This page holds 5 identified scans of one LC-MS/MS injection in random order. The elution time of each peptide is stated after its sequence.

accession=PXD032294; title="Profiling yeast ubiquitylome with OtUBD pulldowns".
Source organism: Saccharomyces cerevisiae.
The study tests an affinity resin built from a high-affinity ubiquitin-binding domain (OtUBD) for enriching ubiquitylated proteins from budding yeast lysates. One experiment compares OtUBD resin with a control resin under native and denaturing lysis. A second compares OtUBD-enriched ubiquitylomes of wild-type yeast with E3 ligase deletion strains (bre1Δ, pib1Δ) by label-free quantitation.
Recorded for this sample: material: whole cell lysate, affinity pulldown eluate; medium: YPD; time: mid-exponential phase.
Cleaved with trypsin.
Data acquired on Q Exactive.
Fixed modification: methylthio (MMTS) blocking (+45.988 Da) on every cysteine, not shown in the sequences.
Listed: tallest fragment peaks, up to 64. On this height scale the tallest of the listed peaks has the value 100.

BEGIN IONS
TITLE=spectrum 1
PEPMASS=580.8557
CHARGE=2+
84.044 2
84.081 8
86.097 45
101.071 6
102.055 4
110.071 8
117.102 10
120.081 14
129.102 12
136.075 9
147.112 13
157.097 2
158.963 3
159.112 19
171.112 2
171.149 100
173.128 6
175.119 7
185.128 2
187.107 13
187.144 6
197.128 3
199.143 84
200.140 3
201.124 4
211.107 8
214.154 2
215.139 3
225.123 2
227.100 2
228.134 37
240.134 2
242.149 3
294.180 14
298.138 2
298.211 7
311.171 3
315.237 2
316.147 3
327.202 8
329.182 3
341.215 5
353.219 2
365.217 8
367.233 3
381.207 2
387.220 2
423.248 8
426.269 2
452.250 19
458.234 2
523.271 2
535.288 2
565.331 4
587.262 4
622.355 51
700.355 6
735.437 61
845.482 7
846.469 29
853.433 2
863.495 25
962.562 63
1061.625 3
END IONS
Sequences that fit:
- VVVQLGLSAFK [confident, 99%]
Identified fragments: 84.04 Q-NH3 immonium | 84.08 K-NH3 immonium | 86.10 L/I immonium | 101.07 Q immonium | 120.08 F immonium | 129.10 y_1-H2O | 147.11 y_1 | 171.11 int LG | 171.15 a_2 | 173.13 int LS-CO | 199.14 b_2 | 200.14 int VQ-CO | 201.12 int LS | 214.15 int QL-CO | 228.13 int VQ | 242.15 int QL | 294.18 y_2 | 298.21 b_3 | 327.20 int VVQ | 329.18 int GLSA | 341.22 int VQL | 365.22 y_3 | 423.25 y_8-H2O++ | 426.27 b_4 | 452.25 y_4 | 565.33 y_5 | 622.36 y_6 | 735.44 y_7 | 845.48 y_8-H2O | 846.47 y_8-NH3 | 863.50 y_8 | 962.56 y_9 | 1061.63 y_10
Eluted at 128.0 min

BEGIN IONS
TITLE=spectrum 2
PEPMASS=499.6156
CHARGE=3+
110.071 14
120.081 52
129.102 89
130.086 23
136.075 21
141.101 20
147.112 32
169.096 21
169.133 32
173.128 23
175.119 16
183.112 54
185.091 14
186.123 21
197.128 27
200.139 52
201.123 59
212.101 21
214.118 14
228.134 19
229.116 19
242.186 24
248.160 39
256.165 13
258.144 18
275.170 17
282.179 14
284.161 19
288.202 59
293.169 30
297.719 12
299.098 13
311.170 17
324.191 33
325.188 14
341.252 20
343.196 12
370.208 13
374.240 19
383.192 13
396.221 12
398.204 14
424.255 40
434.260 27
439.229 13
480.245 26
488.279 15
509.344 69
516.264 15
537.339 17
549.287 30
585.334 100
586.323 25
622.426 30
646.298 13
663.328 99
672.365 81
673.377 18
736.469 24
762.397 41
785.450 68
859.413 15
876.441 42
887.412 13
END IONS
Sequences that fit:
- EVLSSPVLSPNVQK [confident, 99%]
Identified fragments: 129.10 y_1-H2O | 130.09 y_1-NH3 | 147.11 y_1 | 201.12 a_2 | 229.12 b_2 | 258.14 y_2-NH3 | 275.17 y_2 | 284.16 int SPV | 293.17 y_5++ | 311.17 int PNV | 324.19 b_3-H2O | 374.24 y_3 | 398.20 int SPNV | 439.23 int PNVQ | 488.28 y_4 | 516.26 b_5 | 585.33 y_5 | 672.37 y_6 | 785.45 y_7
Eluted at 92.8 min

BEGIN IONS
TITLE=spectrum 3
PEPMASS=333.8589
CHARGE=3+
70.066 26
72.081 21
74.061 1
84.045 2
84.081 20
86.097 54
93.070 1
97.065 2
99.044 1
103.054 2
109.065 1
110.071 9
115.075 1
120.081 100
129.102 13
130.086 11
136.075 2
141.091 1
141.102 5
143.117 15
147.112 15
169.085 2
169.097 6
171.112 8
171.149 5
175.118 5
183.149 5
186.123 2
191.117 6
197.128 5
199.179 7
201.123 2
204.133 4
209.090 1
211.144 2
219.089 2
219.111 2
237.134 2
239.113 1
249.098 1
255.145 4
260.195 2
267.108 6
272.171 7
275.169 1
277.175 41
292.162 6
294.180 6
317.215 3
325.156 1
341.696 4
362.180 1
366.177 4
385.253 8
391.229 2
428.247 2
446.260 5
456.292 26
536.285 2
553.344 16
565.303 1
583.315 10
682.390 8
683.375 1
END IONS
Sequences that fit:
- FAVVHELGK [confident, 99%]
Identified fragments: 72.08 V immonium | 74.06 y_1++ | 84.05 E-H2O immonium | 84.08 K-NH3 immonium | 86.10 L/I immonium | 110.07 H immonium | 120.08 F immonium | 129.10 y_1-H2O | 130.09 y_1-NH3 | 143.12 int AV-CO | 147.11 y_1 | 171.11 int AV | 186.12 y_2-H2O | 191.12 a_2 | 204.13 y_2 | 219.11 b_2 | 237.13 int VH | 239.11 int HE-CO | 249.10 int HE-H2O | 267.11 int HE | 292.16 y_5++ | 317.22 y_3 | 341.70 y_6++ | 366.18 int VHE | 391.23 y_7++ | 428.25 y_4-H2O | 446.26 y_4 | 565.30 y_5-H2O | 583.32 y_5 | 682.39 y_6
Eluted at 69.2 min

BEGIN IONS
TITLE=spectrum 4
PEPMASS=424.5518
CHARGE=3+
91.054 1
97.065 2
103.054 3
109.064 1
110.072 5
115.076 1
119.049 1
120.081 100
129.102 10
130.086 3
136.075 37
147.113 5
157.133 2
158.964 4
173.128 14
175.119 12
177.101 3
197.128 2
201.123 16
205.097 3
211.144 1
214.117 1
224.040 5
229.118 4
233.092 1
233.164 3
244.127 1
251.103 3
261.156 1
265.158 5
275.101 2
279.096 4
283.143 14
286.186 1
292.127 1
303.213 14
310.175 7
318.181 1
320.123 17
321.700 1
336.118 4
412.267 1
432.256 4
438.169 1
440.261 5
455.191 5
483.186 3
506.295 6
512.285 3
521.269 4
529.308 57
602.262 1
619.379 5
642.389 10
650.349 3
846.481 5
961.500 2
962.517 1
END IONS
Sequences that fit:
- FYDGFIPEKR [confident, 99%]
Identified fragments: 120.08 F immonium | 136.08 Y immonium | 175.12 y_1 | 177.10 int GF-CO | 205.10 int GF | 211.14 int IP | 251.10 int YD-CO | 265.16 y_4++ | 279.10 int YD | 283.14 a_2 | 286.19 y_2-NH3 | 303.21 y_2 | 318.18 int GFI | 320.12 int DGF | 321.70 y_5++ | 336.12 int YDG | 432.26 y_3 | 455.19 a_4 | 483.19 b_4 | 512.29 y_4-NH3 | 529.31 y_4 | 642.39 y_5 | 846.48 y_7 | 961.50 y_8
Eluted at 90.7 min

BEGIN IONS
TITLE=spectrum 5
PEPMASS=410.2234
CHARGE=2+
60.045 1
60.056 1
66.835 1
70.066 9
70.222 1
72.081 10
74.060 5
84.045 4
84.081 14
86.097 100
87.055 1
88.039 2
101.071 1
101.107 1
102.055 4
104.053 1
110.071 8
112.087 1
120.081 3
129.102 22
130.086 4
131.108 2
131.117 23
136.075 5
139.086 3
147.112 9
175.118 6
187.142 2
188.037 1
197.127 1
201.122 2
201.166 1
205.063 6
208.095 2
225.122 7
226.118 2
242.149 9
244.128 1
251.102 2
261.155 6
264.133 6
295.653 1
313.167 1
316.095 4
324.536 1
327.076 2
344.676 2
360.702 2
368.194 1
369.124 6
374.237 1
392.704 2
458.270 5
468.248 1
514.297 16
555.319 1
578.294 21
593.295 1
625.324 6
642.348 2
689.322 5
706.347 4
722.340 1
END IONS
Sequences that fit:
- LQGM(+15.99)LNK [confident, 99%]
Identified fragments: 84.05 Q-NH3 immonium | 84.08 K-NH3 immonium | 86.10 L/I immonium | 87.06 N immonium | 101.07 Q immonium | 101.11 K immonium | 104.05 M immonium | 129.10 y_1-H2O | 130.09 y_1-NH3 | 147.11 y_1 | 205.06 int GM(+15.99) | 225.12 b_2-NH3 | 242.15 b_2 | 244.13 y_2-NH3 | 261.16 y_2 | 374.24 y_3 | 514.30 y_5-CH4SO | 578.29 y_5 | 689.32 y_6-NH3 | 706.35 y_6
Eluted at 28.9 min